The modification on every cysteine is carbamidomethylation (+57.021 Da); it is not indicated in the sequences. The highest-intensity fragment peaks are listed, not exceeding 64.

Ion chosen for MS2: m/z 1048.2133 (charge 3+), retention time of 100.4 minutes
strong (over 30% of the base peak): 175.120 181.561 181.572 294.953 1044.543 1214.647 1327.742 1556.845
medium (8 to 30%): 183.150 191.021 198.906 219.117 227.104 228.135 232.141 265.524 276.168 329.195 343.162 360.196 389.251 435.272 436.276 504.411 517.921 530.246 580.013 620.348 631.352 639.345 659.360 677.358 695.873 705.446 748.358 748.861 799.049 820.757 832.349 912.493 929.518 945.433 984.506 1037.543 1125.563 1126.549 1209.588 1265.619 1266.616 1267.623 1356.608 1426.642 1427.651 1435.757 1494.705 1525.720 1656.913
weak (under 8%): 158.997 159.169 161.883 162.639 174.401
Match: M[Oxidation]VLNENDLNLDSIVTQLK[Acetyl]DQK[Acetyl]NQLTR
Chance of being right: 40%
Annotated peaks: 1214.647 = y9, 1044.543 = y8, 1327.742 = y10, 175.120 = y1, 1556.845 = y12, 929.518 = y7, 276.168 = y2, 343.162 = NDL internal, 389.251 = y3, 360.196 = b3, 832.349 = b7, 631.352 = y5, 1356.608 = b12-H2O, 912.493 = y7-NH3, 219.117 = a2, 945.433 = b8

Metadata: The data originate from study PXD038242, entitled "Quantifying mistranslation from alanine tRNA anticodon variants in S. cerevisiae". The origin of the sample is Saccharomyces cerevisiae. The sample: material: cells; medium: medium lacking leucine and uracil. The peptides result from digestion with trypsin. Mass spectrometer: Orbitrap Eclipse. Fragmentation method: HCD.